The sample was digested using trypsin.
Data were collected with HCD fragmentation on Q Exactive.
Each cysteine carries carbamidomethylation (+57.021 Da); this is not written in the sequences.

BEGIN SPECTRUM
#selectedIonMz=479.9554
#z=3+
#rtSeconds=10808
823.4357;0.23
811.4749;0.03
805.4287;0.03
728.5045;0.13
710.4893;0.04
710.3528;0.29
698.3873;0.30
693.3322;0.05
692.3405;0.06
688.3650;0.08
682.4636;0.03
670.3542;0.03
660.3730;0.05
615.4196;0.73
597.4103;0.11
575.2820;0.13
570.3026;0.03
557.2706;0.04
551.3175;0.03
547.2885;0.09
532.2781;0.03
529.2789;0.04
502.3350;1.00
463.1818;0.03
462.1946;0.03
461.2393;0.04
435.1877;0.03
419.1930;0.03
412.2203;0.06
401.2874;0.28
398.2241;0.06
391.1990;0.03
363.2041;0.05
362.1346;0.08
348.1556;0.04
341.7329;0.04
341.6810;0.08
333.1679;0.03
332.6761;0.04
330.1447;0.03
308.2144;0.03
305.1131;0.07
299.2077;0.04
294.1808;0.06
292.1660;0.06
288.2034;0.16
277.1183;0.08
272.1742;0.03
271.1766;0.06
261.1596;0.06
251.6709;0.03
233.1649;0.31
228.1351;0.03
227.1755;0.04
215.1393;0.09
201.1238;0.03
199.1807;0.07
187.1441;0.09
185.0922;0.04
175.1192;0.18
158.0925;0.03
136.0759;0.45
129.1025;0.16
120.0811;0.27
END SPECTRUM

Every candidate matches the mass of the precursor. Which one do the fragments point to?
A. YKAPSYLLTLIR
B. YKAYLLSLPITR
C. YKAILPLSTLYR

It's A: YKAPSYLLTLIR. Compare the matched b and y ions: 14 for A, 3 for B and 3 for C.

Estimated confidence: 98%
What each peak is: 136.0759 (imm Y) | 158.0925 (y1-NH3) | 175.1192 (y1) | 185.0922 (int PS) | 187.1441 (int LT-CO) | 199.1807 (int LL-CO) | 215.1393 (int LT) | 227.1755 (int LL) | 251.6709 (y4^2) | 271.1766 (y2-NH3) | 288.2034 (y2) | 292.1660 (b2) | 299.2077 (y5-H2O^2) | 308.2144 (y5^2) | 330.1447 (int PSY-H2O) | 348.1556 (int PSY) | 363.2041 (b3) | 401.2874 (y3) | 412.2203 (b7^2) | 419.1930 (int APSY) | 461.2393 (int PSYL) | 502.3350 (y4) | 529.2789 (b5-H2O) | 547.2885 (b5) | 597.4103 (y5-H2O) | 615.4196 (y5) | 692.3405 (b6-H2O) | 710.3528 (b6) | 710.4893 (y6-H2O) | 728.5045 (y6) | 805.4287 (b7-H2O) | 823.4357 (b7)